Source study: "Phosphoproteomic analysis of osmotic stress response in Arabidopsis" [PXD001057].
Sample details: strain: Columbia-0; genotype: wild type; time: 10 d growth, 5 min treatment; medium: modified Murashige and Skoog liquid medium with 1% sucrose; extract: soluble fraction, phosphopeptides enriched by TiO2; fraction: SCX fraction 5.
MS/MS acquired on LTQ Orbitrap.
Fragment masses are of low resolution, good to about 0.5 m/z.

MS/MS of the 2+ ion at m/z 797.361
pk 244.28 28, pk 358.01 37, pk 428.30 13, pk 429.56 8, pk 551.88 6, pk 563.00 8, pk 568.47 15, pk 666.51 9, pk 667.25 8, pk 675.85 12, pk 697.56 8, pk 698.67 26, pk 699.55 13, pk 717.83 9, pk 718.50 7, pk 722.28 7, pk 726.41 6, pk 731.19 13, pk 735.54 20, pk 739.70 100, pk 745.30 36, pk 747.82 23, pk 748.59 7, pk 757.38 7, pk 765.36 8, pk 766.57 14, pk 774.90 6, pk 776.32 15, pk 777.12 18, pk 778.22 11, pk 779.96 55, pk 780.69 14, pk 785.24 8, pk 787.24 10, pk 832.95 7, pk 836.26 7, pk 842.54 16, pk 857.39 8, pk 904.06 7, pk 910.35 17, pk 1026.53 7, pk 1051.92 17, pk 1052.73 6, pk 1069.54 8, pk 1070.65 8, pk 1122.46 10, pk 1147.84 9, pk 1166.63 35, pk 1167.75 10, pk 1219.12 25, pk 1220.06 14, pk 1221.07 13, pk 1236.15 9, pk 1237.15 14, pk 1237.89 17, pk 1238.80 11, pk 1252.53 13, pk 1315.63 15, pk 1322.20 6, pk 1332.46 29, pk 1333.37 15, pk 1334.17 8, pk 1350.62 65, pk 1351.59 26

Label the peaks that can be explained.
244.28 [y2 or b2]; 358.01 [y3]; 428.30 [b4]; 568.47 [y5]; 718.50 [y6-NH3]; 735.54 [y6]; 739.70 [y13 2+]; 842.54 [b8-NH3]; 1026.53 [b9]; 1166.63 [y10]; 1167.75 [y10 M+1]; 1237.89 [y11]; 1238.80 [y11 M+1]; 1252.53 [b12-H3PO4 or y12-H3PO4]; 1350.62 [y12 or b12]

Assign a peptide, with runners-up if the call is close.
DQLANTDTS[Phospho]PINPK
Certainty: fairly confident
Runners-up: none in contention

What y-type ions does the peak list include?
y3, y5, y6, y10, y11 and y13.

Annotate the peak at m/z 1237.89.
The annotation at m/z 1237.89 is y11, which stands for the last 11 residues (ANTDTSPINPK), charge 1+.

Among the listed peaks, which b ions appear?
b4 and b9.